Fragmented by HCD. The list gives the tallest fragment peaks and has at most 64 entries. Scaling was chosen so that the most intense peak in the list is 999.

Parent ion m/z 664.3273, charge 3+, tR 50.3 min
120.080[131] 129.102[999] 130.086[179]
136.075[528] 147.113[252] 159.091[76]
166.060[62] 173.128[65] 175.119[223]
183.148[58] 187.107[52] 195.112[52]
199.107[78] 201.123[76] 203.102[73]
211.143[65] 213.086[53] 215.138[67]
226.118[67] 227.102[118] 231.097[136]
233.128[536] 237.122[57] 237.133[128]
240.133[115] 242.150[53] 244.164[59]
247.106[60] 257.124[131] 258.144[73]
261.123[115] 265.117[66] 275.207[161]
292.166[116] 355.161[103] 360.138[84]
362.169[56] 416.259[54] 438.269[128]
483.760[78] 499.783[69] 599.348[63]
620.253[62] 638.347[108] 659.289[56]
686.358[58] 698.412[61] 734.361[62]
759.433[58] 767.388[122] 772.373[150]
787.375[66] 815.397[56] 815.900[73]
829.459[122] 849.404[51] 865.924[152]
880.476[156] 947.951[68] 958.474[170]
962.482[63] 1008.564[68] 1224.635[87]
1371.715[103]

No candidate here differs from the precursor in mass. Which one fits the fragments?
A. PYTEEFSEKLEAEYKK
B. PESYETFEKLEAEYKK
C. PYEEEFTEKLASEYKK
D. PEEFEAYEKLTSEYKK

Result: A, PYTEEFSEKLEAEYKK. Matching the b and y ions to the spectrum gives 15 for A, 8 for B, 5 for C and 4 for D.

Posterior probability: 0.99
Peak assignments: 120.080 Imm-F, 129.102 y1-H2O, 130.086 y1-NH3, 136.075 Imm-Y, 147.113 y1, 233.128 a2, 261.123 b2, 275.207 y2, 360.138 internal-TEE, 362.169 b3, 438.269 y3, 620.253 b5, 638.347 y5, 686.358 y11++, 767.388 y6, 815.397 y13++, 815.900 y13++ 13C, 865.924 y14++, 880.476 y7, 1008.564 y8, 1224.635 y10, 1371.715 y11